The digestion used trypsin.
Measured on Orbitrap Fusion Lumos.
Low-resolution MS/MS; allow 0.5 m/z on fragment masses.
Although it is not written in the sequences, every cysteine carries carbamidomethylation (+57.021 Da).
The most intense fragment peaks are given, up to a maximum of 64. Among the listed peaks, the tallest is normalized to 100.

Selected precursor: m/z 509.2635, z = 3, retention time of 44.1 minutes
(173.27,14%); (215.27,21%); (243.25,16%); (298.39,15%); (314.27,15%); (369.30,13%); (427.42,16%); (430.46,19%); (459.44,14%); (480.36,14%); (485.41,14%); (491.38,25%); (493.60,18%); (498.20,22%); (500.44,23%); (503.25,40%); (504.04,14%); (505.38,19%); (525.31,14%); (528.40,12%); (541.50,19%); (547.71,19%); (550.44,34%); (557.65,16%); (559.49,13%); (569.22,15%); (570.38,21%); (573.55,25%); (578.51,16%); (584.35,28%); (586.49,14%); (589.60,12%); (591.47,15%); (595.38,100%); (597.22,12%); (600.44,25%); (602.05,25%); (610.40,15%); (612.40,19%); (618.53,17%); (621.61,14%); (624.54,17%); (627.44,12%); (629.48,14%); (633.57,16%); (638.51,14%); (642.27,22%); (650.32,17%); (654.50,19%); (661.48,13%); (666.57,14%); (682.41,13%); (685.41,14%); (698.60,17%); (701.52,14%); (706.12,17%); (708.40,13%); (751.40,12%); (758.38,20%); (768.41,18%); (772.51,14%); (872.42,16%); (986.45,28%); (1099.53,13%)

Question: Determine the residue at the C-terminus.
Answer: R = arginine.

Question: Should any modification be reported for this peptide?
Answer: Modifications to report: none.

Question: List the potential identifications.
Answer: IEAIINNYPEGHR
ID confidence: 99%

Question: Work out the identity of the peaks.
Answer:
595.38 → y5
503.25 → precursor-H2O 3+
550.44 → y9 2+
986.45 → y8
498.20 → y4
642.27 → y11 2+
758.38 → y6
768.41 → b7
872.42 → y7
298.39 → y5 2+
314.27 → b3
1099.53 → y9
369.30 → y3

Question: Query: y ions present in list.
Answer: y3, y4, y5, y6, y7, y8, y9 and y11.

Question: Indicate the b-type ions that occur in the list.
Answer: b3 and b7.

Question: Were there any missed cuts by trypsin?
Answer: No.

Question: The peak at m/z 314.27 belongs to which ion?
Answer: The peak at m/z 314.27 is assigned to b3, which represents the first 3 residues (IEA), charge 1+.